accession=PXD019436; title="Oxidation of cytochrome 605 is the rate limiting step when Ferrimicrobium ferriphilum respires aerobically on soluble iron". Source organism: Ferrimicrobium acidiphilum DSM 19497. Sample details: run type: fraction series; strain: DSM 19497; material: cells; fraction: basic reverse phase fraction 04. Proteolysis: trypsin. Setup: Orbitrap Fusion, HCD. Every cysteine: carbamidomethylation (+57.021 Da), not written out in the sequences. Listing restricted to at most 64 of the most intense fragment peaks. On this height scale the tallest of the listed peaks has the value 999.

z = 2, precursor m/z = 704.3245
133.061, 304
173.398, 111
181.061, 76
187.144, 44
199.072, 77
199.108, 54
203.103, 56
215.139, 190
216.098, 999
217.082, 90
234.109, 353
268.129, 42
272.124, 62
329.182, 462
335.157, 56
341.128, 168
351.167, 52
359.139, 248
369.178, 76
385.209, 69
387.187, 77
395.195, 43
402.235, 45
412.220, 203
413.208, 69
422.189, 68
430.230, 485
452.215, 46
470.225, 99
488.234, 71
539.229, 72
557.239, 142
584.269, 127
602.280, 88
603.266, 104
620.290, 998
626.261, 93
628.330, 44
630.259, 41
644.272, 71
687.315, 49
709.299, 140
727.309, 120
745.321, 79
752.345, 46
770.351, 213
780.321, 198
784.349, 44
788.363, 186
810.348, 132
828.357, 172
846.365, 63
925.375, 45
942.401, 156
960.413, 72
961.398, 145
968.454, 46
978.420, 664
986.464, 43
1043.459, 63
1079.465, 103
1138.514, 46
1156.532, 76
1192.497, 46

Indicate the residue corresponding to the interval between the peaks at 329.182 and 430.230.
A difference of 101.048 is observed; it matches threonine (T), residue mass 101.048.

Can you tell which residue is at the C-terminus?
Asparagine, i.e. N.

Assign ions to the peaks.
y1 133.061, y2 234.109, y3 335.157, y4 422.189, y6 620.290, y7 780.321, y9 978.420, y10 1079.465, b2 216.098, b3 329.182, b4 430.230, b6 628.330, b7 788.363, b9 986.464, y2-17 217.082, y6-18 602.280, y6-17 603.266, y9-18 960.413, y9-17 961.398, b2-17 199.072, b4-18 412.220, b4-17 413.208, b7-18 770.351, b9-18 968.454, b11-18 1156.532, a4 402.235, internal LT-28 187.144, internal TP 199.108, internal TT 203.103, internal LT 215.139, internal PTC-18 341.128, internal PTC 359.139, internal PTST 387.187, internal PTSTT 488.234, internal PTCPT 557.239, internal PTCPTS 644.272

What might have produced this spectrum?
SQLTPTCPTSTTN, probability 99%

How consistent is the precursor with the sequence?
A theoretical m/z of 704.3247 puts the error at -0.2 ppm.

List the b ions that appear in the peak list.
b2, b3, b4, b6, b7 and b9.

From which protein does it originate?
Protein translocase subunit SecD (secD, A0A0D8FXC6), residues 131 to 143.

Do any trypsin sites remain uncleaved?
Count: 0.